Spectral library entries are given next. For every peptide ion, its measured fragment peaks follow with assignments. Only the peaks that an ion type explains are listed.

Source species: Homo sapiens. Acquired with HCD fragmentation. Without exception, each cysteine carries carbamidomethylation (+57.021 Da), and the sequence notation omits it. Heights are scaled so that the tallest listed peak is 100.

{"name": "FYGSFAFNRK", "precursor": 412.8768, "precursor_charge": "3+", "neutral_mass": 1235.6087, "mass_to_charge": [120.081, 136.076, 145.060, 191.118, 193.098, 207.113, 219.113, 221.092, 235.108, 274.118, 283.144, 290.115, 292.129, 308.122, 417.256, 564.324, 618.335, 635.363, 782.434, 926.475], "ab": [100, 36, 2, 2, 1, 4, 1, 3, 2, 5, 11, 1, 2, 1, 3, 10, 1, 10, 3, 2], "label": ["imm F", "imm Y", "internal-GS", "internal-FA-CO", "internal-YG-CO", "internal-SF-CO", "internal-FA", "internal-YG", "internal-SF", "internal-GSF-H2O", "a2", "internal-YGS-H2O", "internal-GSF", "internal-YGS", "y3", "y4", "y5-NH3", "y5", "y6", "y8"]}
Confidence in the match: high

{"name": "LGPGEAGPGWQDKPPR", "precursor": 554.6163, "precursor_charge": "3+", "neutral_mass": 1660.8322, "mass_to_charge": [127.087, 143.117, 155.081, 159.091, 171.112, 175.118, 187.071, 212.102, 249.162, 272.170, 284.123, 341.144, 355.159, 361.699, 369.224, 412.180, 463.744, 497.319, 497.915, 498.250, 516.925, 540.782, 560.782, 569.292, 584.243, 604.810, 612.346, 660.324, 669.333, 697.843, 740.407, 746.368, 746.871, 774.879, 926.486, 983.501, 1080.556], "ab": [17, 5, 29, 13, 8, 11, 3, 8, 5, 6, 21, 9, 12, 3, 61, 6, 6, 43, 89, 100, 9, 39, 5, 68, 6, 63, 17, 7, 26, 71, 16, 16, 16, 17, 5, 6, 8], "label": ["internal-GP-CO", "a2", "internal-GP", "imm W", "b2", "y1", "internal-GE", "internal-GPG", "y4++", "y2", "internal-PGE", "internal-GPGE", "internal-PGEA", "y6-H2O++", "y3", "internal-PGEAG", "y7++", "y4", "y14+++", "y14+++ M+1", "y15+++", "y9++", "y10-NH3++", "y10++", "internal-PGWQD", "y11++", "y5", "y12-H2O++", "y12++", "y13++", "y6", "y14++", "y14++ M+1", "y15++", "y7", "y8", "y9"]}
Confidence in the match: high

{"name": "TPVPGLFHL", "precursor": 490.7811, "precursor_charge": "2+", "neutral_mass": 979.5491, "mass_to_charge": [110.071, 120.081, 127.086, 155.081, 169.133, 171.113, 181.097, 197.128, 199.107, 251.149, 257.138, 268.165, 269.160, 280.165, 285.134, 298.176, 342.197, 398.219, 415.233, 416.230, 440.262, 529.313, 552.293, 586.335, 683.387, 694.392, 712.403, 782.456, 879.501], "ab": [20, 5, 2, 9, 22, 28, 2, 13, 47, 6, 1, 10, 47, 7, 9, 24, 25, 3, 8, 12, 7, 2, 28, 11, 100, 1, 1, 11, 2], "label": ["imm H", "imm F", "internal-PG-CO", "internal-PG", "internal-PV-CO", "a2", "b2-H2O", "internal-PV", "b2", "y2-H2O", "internal-FH-CO", "internal-PGL", "y2", "b3-H2O", "internal-FH", "b3", "y6++", "y3-H2O", "internal-PGLF", "y3", "y8++", "y4", "internal-PGLFH", "y5", "y6", "b7-H2O", "b7", "y7", "y8"]}
Confidence in the match: high

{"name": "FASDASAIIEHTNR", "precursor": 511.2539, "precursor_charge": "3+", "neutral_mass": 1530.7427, "mass_to_charge": [110.071, 120.081, 131.082, 159.076, 175.071, 175.119, 187.071, 191.118, 203.066, 219.113, 256.092, 264.138, 272.160, 274.103, 289.162, 306.144, 328.659, 343.196, 345.140, 361.135, 385.201, 390.209, 441.742, 477.261, 520.778, 527.267, 547.290, 556.297, 613.808, 638.298, 648.319, 656.310, 692.844, 752.375, 769.393, 882.477, 953.515, 1040.549, 1111.582], "ab": [2, 100, 2, 4, 3, 3, 2, 50, 10, 24, 7, 3, 3, 12, 3, 2, 2, 2, 4, 3, 5, 11, 6, 6, 11, 26, 2, 10, 5, 3, 3, 35, 6, 4, 52, 28, 15, 12, 4], "label": ["imm H", "imm F", "internal-AS-CO", "internal-AS", "internal-SD-CO", "y1", "internal-DA", "a2", "internal-SD", "b2", "internal-ASD-H2O", "y4++", "internal-SAI", "internal-ASD", "y2", "b3", "y5++", "internal-ASAI", "internal-ASDA", "internal-SDAS", "y6++", "y3", "y7++", "y8++", "y9++", "y4", "y10-H2O++", "y10++", "y11++", "y5-H2O", "y12-H2O++", "y5", "y13++", "y6-NH3", "y6", "y7", "y8", "y9", "y10"]}
Confidence in the match: high